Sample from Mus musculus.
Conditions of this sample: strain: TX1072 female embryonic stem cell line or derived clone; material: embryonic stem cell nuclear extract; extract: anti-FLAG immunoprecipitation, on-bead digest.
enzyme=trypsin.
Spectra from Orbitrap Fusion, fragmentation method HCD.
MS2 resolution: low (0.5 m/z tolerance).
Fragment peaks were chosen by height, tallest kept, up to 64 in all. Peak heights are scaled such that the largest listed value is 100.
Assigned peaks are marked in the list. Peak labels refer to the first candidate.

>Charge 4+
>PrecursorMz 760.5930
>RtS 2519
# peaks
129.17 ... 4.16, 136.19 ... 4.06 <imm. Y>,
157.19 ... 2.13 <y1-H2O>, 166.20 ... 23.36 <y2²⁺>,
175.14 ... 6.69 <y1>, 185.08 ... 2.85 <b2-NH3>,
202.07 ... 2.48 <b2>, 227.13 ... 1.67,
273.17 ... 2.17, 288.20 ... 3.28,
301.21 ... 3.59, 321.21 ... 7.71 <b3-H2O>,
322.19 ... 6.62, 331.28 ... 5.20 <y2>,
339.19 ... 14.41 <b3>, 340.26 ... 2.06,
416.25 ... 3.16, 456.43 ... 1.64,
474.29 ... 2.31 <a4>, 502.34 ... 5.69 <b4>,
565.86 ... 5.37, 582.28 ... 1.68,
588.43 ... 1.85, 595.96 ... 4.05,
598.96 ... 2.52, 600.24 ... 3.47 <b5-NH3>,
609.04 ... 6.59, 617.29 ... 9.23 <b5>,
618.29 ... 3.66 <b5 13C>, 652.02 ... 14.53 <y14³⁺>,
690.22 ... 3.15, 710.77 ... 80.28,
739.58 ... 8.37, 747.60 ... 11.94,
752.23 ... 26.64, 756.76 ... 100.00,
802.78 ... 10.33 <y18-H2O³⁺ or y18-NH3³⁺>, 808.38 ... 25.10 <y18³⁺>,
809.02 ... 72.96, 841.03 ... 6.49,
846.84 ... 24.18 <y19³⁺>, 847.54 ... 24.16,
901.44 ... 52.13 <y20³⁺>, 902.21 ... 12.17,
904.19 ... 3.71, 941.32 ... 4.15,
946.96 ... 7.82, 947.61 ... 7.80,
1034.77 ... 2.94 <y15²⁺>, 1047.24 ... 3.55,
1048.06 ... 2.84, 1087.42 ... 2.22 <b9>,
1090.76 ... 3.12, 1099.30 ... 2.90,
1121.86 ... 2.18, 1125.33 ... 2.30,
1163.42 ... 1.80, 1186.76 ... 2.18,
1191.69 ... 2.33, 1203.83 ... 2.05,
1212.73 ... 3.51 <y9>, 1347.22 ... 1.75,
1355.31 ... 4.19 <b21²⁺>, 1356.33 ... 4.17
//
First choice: SNHYDPEEDEEYYRKQLSYFDRR, probability 0.99
Modifications: none
Chemical formula: C133H187N37O46
Theoretical neutral mass: 3038.3431 Da
Error: -0.1 ppm
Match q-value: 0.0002
Precursor neutral mass: 3038.343 Da